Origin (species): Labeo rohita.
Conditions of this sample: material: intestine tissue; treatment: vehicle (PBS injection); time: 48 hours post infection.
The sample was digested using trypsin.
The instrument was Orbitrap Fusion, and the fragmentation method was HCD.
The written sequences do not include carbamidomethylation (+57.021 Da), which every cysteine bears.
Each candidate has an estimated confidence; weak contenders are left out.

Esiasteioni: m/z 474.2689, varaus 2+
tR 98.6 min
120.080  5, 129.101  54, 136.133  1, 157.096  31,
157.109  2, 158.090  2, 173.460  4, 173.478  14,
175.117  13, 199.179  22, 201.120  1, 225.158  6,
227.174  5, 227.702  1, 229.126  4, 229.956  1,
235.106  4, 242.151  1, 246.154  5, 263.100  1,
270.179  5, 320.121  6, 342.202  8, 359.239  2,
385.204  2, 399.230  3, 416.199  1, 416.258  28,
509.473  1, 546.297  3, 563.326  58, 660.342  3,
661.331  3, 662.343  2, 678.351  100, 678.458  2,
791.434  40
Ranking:
1. [Carbamyl]-LIDFGLAR (85%)
Precursor error: -0.4 ppm
Intensity explained: 83%
Neutral mass: 946.523 Da
Residues the ladder does not order: none
Fragment annotation:
175.117	y1
246.154	y2
359.239	y3
416.258	y4
563.326	y5
678.351	y6
791.434	y7
157.096	b1
270.179	b2
385.204	b3
158.090	y1-NH3
229.126	y2-NH3
399.230	y4-NH3
546.297	y5-NH3
660.342	y6-H2O
661.331	y6-NH3
129.101	a1
235.106	internal-DF-CO
263.100	internal-DF
320.121	internal-DFG
120.080	immonium F